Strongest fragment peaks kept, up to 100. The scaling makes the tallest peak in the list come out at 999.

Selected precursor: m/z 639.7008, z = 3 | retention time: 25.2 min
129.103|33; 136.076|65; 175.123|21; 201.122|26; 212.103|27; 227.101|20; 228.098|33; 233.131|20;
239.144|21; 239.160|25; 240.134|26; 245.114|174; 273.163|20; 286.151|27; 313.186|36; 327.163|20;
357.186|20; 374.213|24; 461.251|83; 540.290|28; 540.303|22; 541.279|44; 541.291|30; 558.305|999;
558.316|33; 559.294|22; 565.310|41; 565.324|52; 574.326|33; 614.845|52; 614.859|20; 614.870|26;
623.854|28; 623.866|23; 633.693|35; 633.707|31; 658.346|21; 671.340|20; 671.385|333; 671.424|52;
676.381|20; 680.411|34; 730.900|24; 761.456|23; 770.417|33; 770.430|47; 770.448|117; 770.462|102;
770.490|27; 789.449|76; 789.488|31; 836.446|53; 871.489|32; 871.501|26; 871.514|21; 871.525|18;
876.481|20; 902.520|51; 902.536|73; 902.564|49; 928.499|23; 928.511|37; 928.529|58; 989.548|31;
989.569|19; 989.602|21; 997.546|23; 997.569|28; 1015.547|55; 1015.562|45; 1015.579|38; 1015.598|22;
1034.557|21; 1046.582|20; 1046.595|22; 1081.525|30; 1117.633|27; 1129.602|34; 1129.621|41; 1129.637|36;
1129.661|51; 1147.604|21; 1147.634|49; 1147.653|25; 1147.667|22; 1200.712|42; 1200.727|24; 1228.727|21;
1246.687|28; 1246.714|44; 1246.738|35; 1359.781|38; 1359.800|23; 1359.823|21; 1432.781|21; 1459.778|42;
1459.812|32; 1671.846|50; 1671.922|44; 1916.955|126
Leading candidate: YPSKSIILSGTVLPSAQR
Conf.: 0.50
Close rivals: YPSKSILLSGTVLPSAQR (confidence 0.50)
The sequence fits with Ile and with Leu.
Fragment annotation for the leading candidate:
y3+: 374.213
y4+: 461.251
y5+: 558.305
y6+: 671.385
y7+: 770.448
y8+: 871.501
y9+: 928.529
y10+: 1015.547
b7+: 789.449
b8+: 902.536
b9+: 989.569
b10+: 1046.582
b11+: 1147.634
b11++: 574.326
b12+: 1246.714
b12++: 623.854
b13+: 1359.781
b13++: 680.411
y2-NH3+: 286.151
y3-NH3+: 357.186
y5-H2O+: 540.290
y5-NH3+: 541.279
y10-H2O+: 997.546
b6-H2O+: 658.346
b11-H2O+: 1129.621
b11-H2O++: 565.310
b12-H2O++: 614.845
a2+: 233.131
a7+: 761.456
precursor-H2O+++: 633.693
int SI: 201.122
int PSK: 313.186
imm Y: 136.076

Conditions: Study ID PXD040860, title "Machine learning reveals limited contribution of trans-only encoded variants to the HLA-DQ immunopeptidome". The sample analysed here came from Homo sapiens. Conditions of this sample: run type: fraction series; strain: IHW09043; material: HLA-homozygous B lymphoblastoid cells; medium: RPMI with 15% fetal bovine serum and sodium pyruvate; extract: HLA-DQ-bound peptides (SPVL3 antibody affinity eluate); fraction: RP-HPLC fraction 22. Take into account that no protease digestion was applied to these peptides. Acquired on TripleTOF 5600.